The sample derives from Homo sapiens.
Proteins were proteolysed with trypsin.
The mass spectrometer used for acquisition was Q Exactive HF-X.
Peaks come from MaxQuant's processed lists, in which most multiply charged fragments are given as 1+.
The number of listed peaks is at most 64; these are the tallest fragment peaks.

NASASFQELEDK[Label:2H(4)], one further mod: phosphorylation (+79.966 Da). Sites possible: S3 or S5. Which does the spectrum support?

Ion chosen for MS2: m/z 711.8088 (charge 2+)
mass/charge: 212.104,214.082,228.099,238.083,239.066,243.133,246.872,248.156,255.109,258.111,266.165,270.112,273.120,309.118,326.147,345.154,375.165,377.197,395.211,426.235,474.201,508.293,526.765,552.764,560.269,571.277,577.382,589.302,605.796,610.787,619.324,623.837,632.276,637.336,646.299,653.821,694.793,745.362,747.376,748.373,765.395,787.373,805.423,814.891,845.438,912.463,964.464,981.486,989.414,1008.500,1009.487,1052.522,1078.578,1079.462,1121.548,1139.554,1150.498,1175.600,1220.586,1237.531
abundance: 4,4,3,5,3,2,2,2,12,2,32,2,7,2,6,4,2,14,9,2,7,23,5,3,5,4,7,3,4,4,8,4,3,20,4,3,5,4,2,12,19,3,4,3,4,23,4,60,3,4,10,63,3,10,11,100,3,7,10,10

The site is S5, and the peptide is written NASAS[Phospho]FQELEDK[Label:2H(4)]. The signal assigned to b3 at 273.120, y8 at 1079.462 and y9 at 1150.498 is compatible with S5 and not with S3.

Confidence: 0.99
Fragment matches: 243.133 = int. EL; 248.156 = y2-H2O; 255.109 = b3-H2O; 258.111 = int. QE; 266.165 = y2; 273.120 = b3; 326.147 = b4-H2O; 377.197 = y3-H2O; 395.211 = y3; 508.293 = y4; 526.765 = y9-H3PO4^2; 605.796 = y11-H3PO4^2; 619.324 = y5-H2O; 637.336 = y5; 748.373 = y6-NH3; 765.395 = y6; 912.463 = y7; 981.486 = y8-H3PO4; 1052.522 = y9-H3PO4; 1079.462 = y8; 1139.554 = y10-H3PO4; 1150.498 = y9; 1237.531 = y10